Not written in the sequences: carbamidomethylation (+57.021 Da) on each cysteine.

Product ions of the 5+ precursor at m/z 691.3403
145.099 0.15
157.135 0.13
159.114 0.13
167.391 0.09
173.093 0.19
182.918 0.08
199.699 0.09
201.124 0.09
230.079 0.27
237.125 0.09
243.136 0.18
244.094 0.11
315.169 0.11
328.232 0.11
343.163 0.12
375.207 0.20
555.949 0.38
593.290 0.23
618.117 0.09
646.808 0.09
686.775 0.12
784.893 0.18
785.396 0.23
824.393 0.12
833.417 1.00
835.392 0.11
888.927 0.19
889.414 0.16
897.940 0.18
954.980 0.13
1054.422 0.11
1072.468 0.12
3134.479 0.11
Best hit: DGGLGADGTATSSLAVTAIEPPLDHLAGSHHEPMK (0.60)
Neutral mass: 3451.665 Da
Fragment annotation: 145.099 internal TA-CO | 173.093 internal TA | 201.124 internal SL | 230.079 b3 | 243.136 internal IE | 244.094 internal GAD | 315.169 a4 | 343.163 b4 | 375.207 y3 | 555.949 y15+++ | 784.893 y14++ | 785.396 y14++ 13C | 833.417 y15++ | 888.927 y16-H2O++ | 897.940 y16++ | 1072.468 b13-H2O

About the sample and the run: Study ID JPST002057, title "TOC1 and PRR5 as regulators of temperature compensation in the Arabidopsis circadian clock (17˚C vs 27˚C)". Sample from Arabidopsis thaliana. Protease: trypsin. Mass spectrometer: Orbitrap Exploris 480. Fragmentation method: HCD.